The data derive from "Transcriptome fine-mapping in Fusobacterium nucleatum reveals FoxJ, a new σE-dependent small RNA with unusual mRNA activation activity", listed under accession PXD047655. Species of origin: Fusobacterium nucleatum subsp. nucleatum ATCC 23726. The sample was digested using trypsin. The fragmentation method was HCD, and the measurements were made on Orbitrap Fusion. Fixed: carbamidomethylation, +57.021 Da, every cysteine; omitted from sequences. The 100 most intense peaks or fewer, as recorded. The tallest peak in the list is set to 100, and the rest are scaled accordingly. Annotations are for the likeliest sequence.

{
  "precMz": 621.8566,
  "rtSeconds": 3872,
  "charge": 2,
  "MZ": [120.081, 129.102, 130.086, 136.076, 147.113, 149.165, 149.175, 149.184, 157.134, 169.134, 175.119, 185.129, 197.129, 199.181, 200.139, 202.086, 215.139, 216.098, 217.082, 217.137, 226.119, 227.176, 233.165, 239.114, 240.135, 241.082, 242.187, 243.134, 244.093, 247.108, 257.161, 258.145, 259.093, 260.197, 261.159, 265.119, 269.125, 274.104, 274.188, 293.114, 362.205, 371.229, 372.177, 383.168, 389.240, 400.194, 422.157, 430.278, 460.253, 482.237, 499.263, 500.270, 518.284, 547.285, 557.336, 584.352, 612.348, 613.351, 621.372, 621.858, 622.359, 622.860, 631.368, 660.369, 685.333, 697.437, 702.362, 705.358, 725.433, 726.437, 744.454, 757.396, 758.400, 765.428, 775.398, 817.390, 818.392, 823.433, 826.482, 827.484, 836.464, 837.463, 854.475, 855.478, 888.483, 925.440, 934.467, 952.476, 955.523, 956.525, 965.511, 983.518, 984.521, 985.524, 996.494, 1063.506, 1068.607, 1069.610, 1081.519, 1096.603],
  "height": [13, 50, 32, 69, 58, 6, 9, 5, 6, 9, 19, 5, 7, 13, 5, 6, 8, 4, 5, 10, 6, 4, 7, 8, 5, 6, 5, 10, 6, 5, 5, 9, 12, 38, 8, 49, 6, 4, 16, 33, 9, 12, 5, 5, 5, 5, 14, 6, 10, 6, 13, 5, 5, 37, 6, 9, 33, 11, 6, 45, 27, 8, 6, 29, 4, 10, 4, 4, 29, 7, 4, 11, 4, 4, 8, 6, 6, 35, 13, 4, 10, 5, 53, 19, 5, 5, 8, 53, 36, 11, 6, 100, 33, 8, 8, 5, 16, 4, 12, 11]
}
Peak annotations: y1 +K at 147.113, y2 +I at 260.197, y3 +E at 389.240, y4 +E at 518.284, y5 +I at 631.368, y6 +I at 744.454, y9^2 +RNV at 557.336, b3 +ERN at 400.194, b4 +V at 499.263, b5 +I at 612.348, b6 +I at 725.433, b7 +E at 854.475, b8 +E at 983.518, b9 +I at 1096.603, y1-18 at 129.102, y1-17 at 130.086, y2-18 at 242.187, y3-18 at 371.229, y4-18 at 500.270, b2-17 at 269.125, b3-17 at 383.168, b4-17 at 482.237, b7-18 at 836.464, b8-18 at 965.511, a5 at 584.352, a6 at 697.437, a7 at 826.482, a8 at 955.523, a9 at 1068.607, parent^2 at 621.858, internal IEE at 372.177, b5+i at 613.351, parent^2+i at 622.359, parent^2+2i at 622.860, b6+i at 726.437, a7+i at 827.484, b7-18+i at 837.463, b7+i at 855.478, a8+i at 956.525, b8+i at 984.521, b8+2i at 985.524, a9+i at 1069.610
Best hit: ERNVIIEEIK [99%]
PTMs: none; Chemical formula: C54H95N15O18; Explained intensity: 53%; Bonds covered: 8 of 9; Protein's organism: Fusobacterium nucleatum
Probable co-eluting peptide: YEEYLSGEVR/2 at m/z 622.79, with y1 at 175.119, y2 at 274.188, b2 at 293.114, b3 at 422.157, y4 at 460.253, y5 at 547.285, y6 at 660.369, y7 at 823.433, y8 at 952.476, y9 at 1081.519